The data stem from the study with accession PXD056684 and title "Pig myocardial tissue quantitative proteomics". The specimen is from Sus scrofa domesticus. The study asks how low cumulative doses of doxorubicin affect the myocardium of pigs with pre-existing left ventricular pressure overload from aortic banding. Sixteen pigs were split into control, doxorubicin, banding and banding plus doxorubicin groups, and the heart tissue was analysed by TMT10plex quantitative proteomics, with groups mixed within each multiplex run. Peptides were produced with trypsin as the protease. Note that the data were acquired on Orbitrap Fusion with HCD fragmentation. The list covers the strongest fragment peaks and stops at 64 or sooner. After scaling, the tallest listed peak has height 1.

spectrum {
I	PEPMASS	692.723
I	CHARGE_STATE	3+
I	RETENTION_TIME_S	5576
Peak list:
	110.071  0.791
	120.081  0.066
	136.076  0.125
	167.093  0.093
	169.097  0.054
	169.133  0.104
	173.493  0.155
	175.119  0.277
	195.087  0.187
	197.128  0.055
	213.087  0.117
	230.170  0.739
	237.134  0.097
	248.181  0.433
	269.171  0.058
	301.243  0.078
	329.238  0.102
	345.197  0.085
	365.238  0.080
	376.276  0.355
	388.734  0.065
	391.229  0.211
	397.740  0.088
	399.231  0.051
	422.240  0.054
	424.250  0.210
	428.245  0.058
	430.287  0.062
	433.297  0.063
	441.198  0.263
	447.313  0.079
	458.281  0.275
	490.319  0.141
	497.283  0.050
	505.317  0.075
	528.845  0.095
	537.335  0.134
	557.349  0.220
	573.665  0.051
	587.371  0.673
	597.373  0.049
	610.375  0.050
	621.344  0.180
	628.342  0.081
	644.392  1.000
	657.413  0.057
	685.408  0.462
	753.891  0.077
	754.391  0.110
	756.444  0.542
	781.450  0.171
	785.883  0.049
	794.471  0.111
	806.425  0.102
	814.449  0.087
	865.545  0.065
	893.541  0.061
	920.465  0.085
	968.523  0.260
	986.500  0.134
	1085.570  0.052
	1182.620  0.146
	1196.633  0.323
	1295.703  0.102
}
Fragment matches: y(1)+ = 376.276 | y(2)+ = 433.297 | y(3)+ = 490.319 | y(4)+ = 587.371 | y(5)+ = 644.392 | y(6)+ = 781.450 | y(6)++ = 391.229 | b(1)+ = 329.238 | b(2)+ = 458.281 | b(3)+ = 557.349 | b(4)+ = 685.408 | b(5)+ = 756.444 | b(7)+ = 968.523 | b(9)+ = 1196.633 | b(10)+ = 1295.703 | a(1)+ = 301.243 | a(2)+ = 430.287 | a(4)+ = 657.413 | internal HG-CO = 167.093 | internal AP = 169.097 | internal HG = 195.087 | internal PD = 213.087 | internal VH = 237.134 | internal PDID = 441.198 | imm(H) = 110.071 | tag ion = 230.170
Proposed sequence: [TMT6plex]-VEVQAPDIDVHGPGGK[TMT6plex]
Certainty: 0.99
Chemical formula: C86[13C]8H152N22[15N]2O28
Calculated monoisotopic mass: 2075.1417 Da
Backbone bonds with an ion: 13 of 15
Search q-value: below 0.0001
Measured neutral mass: 2075.147 Da
Order not fixed by the main ion series: P6-D7, I8-D9
Probably mixed in: [TMT6plex]-GHLLSGVPVGDQNLAGGVR, 3+, precursor 692.39. Ions: y(1)+ = 175.119 | b(2)+ = 424.250 | b(3)+ = 537.335 | b(6)+ = 794.471 | y(8)+ = 814.449 | b(7)+ = 893.541 | y(10)+ = 986.500 | y(11)+ = 1085.570 | y(12)+ = 1182.620